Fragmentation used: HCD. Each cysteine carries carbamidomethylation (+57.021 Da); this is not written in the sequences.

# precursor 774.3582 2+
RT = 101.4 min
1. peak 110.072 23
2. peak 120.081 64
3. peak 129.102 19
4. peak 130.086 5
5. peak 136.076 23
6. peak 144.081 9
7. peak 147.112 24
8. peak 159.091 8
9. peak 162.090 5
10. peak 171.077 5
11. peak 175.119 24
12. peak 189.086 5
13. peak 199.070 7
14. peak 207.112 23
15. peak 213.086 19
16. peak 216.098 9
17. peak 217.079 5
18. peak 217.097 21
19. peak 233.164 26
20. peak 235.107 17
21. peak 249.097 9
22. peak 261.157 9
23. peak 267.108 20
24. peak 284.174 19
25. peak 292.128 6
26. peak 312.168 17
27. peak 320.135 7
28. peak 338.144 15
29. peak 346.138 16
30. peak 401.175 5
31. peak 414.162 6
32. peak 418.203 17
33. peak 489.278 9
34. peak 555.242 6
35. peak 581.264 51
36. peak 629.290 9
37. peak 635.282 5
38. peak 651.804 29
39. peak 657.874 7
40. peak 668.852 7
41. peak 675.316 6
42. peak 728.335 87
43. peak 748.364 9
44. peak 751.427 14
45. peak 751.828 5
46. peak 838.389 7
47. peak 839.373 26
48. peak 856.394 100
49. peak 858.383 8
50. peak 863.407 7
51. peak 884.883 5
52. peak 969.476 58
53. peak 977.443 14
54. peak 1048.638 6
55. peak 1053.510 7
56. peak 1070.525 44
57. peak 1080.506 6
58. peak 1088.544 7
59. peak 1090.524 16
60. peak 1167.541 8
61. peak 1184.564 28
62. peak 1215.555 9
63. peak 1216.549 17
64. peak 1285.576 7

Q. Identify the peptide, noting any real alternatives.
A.
  FSENTLQFYNER | very strong

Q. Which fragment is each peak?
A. 856.39 y6 | 728.34 y5 | 120.08 immonium F | 969.48 y7 | 581.26 y4 | 1070.53 y8 | 1184.56 y9 | 839.37 y6-NH3 | 175.12 y1 | 136.08 immonium Y | 207.11 a2 | 217.10 b2-H2O | 418.20 y3 | 235.11 b2 | 346.14 b3-H2O | 216.10 internal-NT | 1167.54 y9-NH3 | 199.07 internal-SE-H2O | 838.39 y6-H2O | 217.08 internal-SE | 401.18 y3-NH3 | 189.09 internal-SE-CO

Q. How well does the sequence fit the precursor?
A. The expected m/z is 774.3599, making the error -2.2 ppm.

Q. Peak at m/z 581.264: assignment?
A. m/z 581.264: y4, the last 4 residues (YNER), charge 1+.